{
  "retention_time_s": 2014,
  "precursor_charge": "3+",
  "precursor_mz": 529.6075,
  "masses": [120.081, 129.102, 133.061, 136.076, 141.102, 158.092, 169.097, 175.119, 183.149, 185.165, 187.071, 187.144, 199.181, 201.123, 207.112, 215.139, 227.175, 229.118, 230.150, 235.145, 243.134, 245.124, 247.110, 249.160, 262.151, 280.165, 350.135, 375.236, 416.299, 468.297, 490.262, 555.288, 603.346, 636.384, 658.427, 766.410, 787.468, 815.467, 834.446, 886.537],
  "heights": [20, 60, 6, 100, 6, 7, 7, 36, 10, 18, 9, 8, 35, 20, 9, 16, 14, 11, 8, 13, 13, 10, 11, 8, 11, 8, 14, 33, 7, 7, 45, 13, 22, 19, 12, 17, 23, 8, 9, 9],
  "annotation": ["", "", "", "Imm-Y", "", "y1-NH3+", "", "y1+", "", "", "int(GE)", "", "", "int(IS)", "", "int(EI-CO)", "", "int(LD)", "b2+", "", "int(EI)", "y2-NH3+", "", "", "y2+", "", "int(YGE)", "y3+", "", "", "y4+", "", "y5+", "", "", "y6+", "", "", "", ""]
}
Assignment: TKYGEIEYLDISR, firm
Modifications: none
Chemical formula: C71H111N17O24
Error: +1.2 ppm
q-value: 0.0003
Neutral mass: 1585.801 Da

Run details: Experimental condition: organism: Alternaria alternata; material: resting conidia. Digestion: trypsin. Note that the instrument was Q Exactive.